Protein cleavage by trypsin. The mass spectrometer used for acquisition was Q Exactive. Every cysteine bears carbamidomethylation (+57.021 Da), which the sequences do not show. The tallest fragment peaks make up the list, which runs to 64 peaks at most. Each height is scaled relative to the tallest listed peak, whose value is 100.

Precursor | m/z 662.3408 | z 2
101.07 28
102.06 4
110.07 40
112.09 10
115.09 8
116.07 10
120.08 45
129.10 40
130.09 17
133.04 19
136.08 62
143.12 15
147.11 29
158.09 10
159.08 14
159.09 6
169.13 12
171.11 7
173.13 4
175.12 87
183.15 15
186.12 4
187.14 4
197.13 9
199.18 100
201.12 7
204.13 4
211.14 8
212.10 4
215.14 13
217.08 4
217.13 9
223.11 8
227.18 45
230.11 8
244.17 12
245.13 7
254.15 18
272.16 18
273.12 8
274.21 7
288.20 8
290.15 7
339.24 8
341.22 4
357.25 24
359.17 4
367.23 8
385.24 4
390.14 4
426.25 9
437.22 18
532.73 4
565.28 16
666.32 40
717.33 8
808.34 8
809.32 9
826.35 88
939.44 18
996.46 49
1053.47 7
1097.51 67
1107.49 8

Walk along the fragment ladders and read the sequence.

The precursor sits at m/z 662.3408 with charge 2+, so the neutral mass is 1322.667 Da.

Take water plus a proton (19.018) as the start and read the y series from the C-terminus:
y1 175.12: +156.10 = R
y2 290.15: +115.03 = D
y3 437.22: +147.07 = F
y4 565.28: +128.06 = Q
y5 666.32: +101.04 = T
y6 826.35: +160.03 = C(+57.02)
y7 939.44: +113.09 = L/I
y8 996.46: +57.02 = G
y9 1097.51: +101.05 = T
The whole peptide (MH+) lies 226.16 above the last y ion, matching a mass that would fit L/I + L/I

b-ion series, N-terminus onward, starting at 1.007 (a proton):
b2 227.18: +226.17 = a mass that would fit L/I + L/I
b4 385.24: +158.06 = a gap (could be A + S, or G + T, in either order)

The steps fix <gap 226.17>TGLCTQFDR, where a mass stands for residues that they leave open. Read L as L or I.

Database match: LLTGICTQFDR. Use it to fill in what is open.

The gap of 226.17 is LL, calculated 226.168.
Whole peptide: calculated 1322.665 Da, measured 1322.667.

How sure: 99%
Fragment matches: [(175.12, "y1"), (290.15, "y2"), (437.22, "y3"), (565.28, "y4"), (666.32, "y5"), (826.35, "y6"), (939.44, "y7"), (996.46, "y8"), (1097.51, "y9"), (227.18, "b2"), (385.24, "b4"), (158.09, "y1-NH3"), (273.12, "y2-NH3"), (808.34, "y6-H2O"), (809.32, "y6-NH3"), (367.23, "b4-H2O"), (199.18, "a2"), (357.25, "a4"), (143.12, "int. GI-CO"), (159.08, "int. TG"), (171.11, "int. GI"), (187.14, "int. LT-CO"), (197.13, "int. LT-H2O"), (212.10, "int. TQ-H2O"), (215.14, "int. LT"), (230.11, "int. TQ"), (254.15, "int. LTG-H2O"), (272.16, "int. LTG"), (390.14, "int. CTQ"), (101.07, "immonium Q"), (112.09, "immonium R-NH3"), (120.08, "immonium F"), (133.04, "immonium C(cam)")]